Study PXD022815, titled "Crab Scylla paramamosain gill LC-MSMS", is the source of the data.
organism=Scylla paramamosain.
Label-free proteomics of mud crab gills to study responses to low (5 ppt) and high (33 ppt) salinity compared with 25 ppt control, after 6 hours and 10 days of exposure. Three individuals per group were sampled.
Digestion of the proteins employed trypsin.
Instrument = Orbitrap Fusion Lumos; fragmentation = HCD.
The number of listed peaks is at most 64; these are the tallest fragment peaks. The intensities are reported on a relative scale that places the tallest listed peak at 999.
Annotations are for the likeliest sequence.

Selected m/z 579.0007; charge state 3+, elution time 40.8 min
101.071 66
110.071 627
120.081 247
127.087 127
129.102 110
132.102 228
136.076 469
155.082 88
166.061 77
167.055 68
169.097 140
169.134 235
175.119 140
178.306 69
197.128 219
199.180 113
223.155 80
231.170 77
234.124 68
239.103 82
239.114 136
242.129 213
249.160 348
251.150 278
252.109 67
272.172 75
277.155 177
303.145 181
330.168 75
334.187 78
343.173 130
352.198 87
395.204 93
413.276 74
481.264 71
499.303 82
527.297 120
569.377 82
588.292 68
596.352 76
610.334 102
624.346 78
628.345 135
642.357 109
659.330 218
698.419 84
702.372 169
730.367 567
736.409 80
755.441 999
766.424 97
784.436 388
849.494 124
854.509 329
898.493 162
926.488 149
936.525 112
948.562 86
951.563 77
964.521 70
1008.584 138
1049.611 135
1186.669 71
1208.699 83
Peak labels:
| m/z | ion |
|---|---|
| 110.071 | H immonium |
| 127.087 | int(GP-28) |
| 132.102 | y1 |
| 136.076 | Y immonium |
| 155.082 | int(GP) |
| 169.097 | int(PA) |
| 169.134 | int(PV-28) |
| 197.128 | int(PV) |
| 223.155 | int(IH-28) |
| 239.114 | int(HT) |
| 249.160 | a2 |
| 251.150 | int(IH) |
| 277.155 | b2 |
| 334.187 | int(IHT-18) |
| 343.173 | int(GER) |
| 352.198 | int(IHT) |
| 395.204 | int(HTVG) |
| 413.276 | y4 |
| 499.303 | a4 |
| 527.297 | b4 |
| 569.377 | y5 |
| 610.334 | b5-18 |
| 628.345 | b5 |
| 698.419 | y6 |
| 755.441 | y7 |
| 766.424 | b7-18 |
| 784.436 | b7 |
| 854.509 | y8 |
| 951.563 | y9 |
| 1008.584 | y10 |
| 1208.699 | y12 |
Assignment: YIIHTVGPVGERPALL [99%]
PTMs: none | Chemical formula: C81H131N21O21 | Backbone bonds with an ion: 11 of 15 | From protein: Macro domain-containing protein (O3P69_019703, A0AAW0SY06) | Neutral mass: 1733.980 Da | Peptide ends: one end was not made by the enzyme